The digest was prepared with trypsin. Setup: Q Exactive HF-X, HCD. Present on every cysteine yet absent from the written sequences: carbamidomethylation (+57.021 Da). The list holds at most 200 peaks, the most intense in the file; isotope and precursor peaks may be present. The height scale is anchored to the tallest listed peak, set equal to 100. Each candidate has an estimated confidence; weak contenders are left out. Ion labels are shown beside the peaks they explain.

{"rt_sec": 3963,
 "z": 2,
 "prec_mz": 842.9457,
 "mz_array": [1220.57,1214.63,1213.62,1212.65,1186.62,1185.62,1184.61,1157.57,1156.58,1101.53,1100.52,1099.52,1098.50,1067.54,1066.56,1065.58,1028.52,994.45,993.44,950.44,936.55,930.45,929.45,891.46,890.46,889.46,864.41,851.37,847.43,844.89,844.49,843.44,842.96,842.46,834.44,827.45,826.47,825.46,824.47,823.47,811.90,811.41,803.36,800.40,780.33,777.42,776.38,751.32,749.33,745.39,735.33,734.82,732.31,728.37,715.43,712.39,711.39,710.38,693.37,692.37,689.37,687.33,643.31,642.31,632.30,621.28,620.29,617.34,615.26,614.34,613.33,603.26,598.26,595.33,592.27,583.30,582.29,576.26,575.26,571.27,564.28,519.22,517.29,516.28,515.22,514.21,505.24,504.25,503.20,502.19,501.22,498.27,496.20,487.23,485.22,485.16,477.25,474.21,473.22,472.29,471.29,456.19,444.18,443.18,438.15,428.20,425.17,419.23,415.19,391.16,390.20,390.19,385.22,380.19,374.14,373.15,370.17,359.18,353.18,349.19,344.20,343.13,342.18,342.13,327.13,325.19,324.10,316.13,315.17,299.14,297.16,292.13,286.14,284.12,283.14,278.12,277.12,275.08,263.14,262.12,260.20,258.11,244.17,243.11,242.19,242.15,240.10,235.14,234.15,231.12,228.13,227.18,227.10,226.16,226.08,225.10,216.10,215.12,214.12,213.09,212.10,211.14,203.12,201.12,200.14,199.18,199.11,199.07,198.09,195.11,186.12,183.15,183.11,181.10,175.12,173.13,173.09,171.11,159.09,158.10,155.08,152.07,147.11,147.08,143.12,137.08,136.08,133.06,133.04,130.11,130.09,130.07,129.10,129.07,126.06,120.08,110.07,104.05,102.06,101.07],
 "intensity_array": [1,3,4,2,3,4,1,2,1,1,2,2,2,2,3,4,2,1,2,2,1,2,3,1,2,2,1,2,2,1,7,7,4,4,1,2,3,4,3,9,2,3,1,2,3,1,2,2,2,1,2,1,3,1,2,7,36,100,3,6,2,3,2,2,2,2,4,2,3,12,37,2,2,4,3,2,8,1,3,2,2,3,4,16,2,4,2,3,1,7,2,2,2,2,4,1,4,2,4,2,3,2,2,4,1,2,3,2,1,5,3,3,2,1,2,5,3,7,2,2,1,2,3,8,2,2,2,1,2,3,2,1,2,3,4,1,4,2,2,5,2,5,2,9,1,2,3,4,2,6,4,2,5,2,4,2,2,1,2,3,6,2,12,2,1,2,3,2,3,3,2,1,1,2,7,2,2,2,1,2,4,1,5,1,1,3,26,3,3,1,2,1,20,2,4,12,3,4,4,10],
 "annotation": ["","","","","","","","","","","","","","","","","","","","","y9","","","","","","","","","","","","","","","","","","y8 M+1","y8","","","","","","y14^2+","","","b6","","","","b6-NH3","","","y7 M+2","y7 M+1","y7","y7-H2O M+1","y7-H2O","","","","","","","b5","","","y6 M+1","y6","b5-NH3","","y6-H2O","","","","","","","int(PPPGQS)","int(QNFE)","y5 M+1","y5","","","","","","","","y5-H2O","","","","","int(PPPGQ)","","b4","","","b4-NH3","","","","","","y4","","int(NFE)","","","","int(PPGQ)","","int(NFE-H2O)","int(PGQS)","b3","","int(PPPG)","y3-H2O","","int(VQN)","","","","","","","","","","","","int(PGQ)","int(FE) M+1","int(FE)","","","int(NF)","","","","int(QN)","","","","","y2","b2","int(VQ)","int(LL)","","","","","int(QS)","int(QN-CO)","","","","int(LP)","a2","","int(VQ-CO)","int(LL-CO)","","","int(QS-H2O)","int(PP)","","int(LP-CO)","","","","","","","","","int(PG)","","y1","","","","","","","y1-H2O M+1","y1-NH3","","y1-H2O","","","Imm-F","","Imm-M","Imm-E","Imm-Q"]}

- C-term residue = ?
  That is lysine (K).

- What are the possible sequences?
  {"MVQNFELLPPPGQSK": 0.90}

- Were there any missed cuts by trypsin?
  Zero.